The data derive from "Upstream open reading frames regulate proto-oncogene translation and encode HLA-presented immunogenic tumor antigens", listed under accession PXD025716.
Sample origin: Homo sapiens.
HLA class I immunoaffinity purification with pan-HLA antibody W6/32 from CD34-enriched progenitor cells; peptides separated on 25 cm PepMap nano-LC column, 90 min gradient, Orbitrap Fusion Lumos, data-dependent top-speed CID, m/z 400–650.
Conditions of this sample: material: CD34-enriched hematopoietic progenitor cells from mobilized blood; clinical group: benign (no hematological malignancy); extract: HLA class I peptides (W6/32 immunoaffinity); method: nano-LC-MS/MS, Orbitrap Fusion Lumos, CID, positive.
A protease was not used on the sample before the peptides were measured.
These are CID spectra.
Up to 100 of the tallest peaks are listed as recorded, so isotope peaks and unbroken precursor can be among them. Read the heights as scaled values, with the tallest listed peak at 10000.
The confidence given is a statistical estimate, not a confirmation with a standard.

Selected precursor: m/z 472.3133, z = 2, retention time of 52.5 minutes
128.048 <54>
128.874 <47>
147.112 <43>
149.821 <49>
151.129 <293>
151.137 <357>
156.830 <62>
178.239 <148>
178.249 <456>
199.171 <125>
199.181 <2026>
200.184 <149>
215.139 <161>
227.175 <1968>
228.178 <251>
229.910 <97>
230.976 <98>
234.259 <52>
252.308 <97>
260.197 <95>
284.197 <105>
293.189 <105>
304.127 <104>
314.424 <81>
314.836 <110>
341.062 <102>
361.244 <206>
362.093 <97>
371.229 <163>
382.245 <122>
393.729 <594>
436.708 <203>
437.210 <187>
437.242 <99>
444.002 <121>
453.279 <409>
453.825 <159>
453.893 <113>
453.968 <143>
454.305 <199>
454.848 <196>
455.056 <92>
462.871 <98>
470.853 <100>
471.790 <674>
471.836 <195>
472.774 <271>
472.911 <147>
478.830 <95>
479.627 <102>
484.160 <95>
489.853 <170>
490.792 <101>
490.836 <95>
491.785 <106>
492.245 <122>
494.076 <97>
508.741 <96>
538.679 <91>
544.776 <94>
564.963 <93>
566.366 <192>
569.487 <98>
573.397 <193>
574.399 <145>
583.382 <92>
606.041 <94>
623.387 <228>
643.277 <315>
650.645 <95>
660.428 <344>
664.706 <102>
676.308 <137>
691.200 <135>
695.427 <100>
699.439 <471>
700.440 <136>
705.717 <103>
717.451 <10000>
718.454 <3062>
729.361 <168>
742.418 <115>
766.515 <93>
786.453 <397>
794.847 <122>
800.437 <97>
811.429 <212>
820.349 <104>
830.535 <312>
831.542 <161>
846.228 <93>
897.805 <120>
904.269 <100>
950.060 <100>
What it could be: {"LLGSVLTIK": "strong, 90%", "LIGSIVLTK": "very weak, 5%"}
Modifications: none; Calculated monoisotopic mass: 942.6114 Da; Matched intensity: 64%; Taxon: Homo sapiens; Precursor neutral mass: 942.612 Da; Stretches of unproven order: V5-L6
Fragment annotation, assuming the first: 147.112 [y1], 199.181 [a2], 200.184 [a2 M+1], 215.139 [internal-LT], 227.175 [b2], 228.178 [b2 M+1], 260.197 [y2], 284.197 [b3], 361.244 [y3], 371.229 [b4], 573.397 [y5], 574.399 [y5 M+1], 583.382 [b6], 660.428 [y6], 699.439 [y7-H2O], 700.440 [y7-H2O M+1], 717.451 [y7], 718.454 [y7 M+1], 830.535 [y8], 831.542 [y8 M+1]